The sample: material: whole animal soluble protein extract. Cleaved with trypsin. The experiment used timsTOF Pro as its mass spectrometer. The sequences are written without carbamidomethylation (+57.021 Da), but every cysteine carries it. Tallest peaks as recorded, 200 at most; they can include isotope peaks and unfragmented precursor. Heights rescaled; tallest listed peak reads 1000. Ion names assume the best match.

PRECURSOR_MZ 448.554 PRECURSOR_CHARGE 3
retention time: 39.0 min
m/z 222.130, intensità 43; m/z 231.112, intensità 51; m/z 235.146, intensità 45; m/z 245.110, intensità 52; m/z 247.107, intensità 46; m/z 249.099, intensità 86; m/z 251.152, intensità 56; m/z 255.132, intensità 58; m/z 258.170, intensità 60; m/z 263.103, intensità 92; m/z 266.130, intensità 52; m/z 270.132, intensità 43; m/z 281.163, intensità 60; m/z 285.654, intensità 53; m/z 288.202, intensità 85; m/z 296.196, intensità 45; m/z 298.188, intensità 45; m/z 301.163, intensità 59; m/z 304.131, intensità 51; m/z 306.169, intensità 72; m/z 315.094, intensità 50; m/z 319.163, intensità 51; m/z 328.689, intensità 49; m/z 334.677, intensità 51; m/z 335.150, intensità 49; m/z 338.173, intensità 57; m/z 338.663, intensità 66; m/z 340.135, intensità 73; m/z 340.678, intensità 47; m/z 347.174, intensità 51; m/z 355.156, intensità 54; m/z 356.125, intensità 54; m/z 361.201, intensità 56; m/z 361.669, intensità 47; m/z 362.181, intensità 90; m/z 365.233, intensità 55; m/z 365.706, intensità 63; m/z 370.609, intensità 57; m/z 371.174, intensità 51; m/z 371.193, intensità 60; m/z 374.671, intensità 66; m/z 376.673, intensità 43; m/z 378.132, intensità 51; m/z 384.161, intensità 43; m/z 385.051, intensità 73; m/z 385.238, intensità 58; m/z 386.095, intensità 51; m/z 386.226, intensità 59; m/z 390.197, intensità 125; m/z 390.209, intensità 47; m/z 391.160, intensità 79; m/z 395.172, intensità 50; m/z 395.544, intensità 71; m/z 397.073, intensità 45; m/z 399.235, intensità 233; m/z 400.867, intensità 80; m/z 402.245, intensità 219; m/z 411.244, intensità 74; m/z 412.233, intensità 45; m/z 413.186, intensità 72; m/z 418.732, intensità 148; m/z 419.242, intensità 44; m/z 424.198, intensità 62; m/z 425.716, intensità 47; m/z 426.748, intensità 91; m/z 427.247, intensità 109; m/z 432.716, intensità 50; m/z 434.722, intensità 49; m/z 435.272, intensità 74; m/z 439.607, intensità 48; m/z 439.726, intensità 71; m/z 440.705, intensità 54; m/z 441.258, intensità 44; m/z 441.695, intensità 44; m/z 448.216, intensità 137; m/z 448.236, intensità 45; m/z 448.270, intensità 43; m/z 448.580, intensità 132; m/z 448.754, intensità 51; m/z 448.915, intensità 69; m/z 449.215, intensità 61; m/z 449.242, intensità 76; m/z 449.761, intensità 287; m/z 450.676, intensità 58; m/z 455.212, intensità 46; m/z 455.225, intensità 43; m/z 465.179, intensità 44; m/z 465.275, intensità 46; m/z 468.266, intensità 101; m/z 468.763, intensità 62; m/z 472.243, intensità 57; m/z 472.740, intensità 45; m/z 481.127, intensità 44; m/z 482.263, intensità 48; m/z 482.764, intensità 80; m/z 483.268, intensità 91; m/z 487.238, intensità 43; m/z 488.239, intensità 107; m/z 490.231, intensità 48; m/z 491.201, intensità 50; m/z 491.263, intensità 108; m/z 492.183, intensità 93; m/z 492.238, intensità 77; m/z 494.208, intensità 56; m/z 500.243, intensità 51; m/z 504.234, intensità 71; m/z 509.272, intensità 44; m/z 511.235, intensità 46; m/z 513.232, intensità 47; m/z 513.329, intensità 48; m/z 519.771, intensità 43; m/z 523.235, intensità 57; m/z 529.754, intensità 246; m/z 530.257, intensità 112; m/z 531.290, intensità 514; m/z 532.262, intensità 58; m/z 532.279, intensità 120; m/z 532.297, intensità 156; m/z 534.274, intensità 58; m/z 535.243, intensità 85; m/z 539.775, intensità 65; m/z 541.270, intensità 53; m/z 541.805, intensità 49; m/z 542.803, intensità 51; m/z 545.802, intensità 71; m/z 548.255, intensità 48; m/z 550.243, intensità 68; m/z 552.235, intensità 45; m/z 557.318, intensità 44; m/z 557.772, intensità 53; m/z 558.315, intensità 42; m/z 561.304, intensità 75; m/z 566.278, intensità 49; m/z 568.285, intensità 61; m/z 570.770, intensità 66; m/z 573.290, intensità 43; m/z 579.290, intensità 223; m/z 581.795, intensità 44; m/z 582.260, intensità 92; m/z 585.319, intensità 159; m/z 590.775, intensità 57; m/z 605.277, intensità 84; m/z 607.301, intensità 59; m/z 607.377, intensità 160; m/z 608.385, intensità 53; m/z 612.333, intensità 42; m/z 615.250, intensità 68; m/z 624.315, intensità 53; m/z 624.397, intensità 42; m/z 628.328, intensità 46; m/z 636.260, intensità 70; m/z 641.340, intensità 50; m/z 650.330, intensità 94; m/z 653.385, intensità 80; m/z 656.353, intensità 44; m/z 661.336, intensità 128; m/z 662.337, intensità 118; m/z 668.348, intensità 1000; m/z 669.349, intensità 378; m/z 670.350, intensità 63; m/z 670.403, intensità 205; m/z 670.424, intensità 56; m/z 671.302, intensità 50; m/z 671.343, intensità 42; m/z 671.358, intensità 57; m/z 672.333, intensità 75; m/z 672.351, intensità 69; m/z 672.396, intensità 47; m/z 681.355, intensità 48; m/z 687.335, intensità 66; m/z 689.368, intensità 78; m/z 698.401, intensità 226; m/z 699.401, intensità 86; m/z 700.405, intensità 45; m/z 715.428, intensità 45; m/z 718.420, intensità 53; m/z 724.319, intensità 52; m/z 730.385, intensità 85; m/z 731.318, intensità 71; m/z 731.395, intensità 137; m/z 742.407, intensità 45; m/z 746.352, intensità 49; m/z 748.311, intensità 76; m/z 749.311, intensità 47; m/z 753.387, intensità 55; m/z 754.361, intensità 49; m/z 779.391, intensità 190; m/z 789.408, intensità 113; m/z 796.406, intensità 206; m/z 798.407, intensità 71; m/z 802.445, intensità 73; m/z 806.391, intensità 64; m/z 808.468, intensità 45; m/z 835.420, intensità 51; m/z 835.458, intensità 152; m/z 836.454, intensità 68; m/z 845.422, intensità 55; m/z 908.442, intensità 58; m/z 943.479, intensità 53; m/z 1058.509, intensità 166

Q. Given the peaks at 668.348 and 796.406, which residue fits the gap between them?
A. The spacing of 128.058 matches glutamine (Q), whose residue mass is 128.059.

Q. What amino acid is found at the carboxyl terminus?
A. Arginine [R].

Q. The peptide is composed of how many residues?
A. 10 residues in total.

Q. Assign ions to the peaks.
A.
mz,ion
288.20,y2 +IR
402.25,y3 +N
531.29,y4 +E
668.35,y5 +H
334.68,y5(2+)
796.41,y6 +Q
943.48,y7 +F
472.24,y7(2+)
1058.51,y8 +D
529.75,y8(2+)
579.29,y9(2+) +V
548.26,b4
650.33,y5-18
779.39,y6-17
390.20,y6-17(2+)
570.77,y9-17(2+)
672.33,prec(2+)
391.16,int. DFQ
490.23,int. VDFQ
530.26,y8(2+) 13C
532.30,y4 13C
669.35,y5 13C
670.35,y5 13C2

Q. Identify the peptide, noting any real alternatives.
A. WVDFQHENIR, 0.99

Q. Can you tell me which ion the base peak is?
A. m/z 668.348 corresponds to y5, i.e. the last 5 residues (HENIR), charge 1+.

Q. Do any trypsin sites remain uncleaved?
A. Zero.

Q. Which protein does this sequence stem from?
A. FAD dependent oxidoreductase domain-containing protein (XAT740_LOCUS10624, A0A814D715, Adineta ricciae), residues 261 to 270; number of other genes with the same peptide: 2.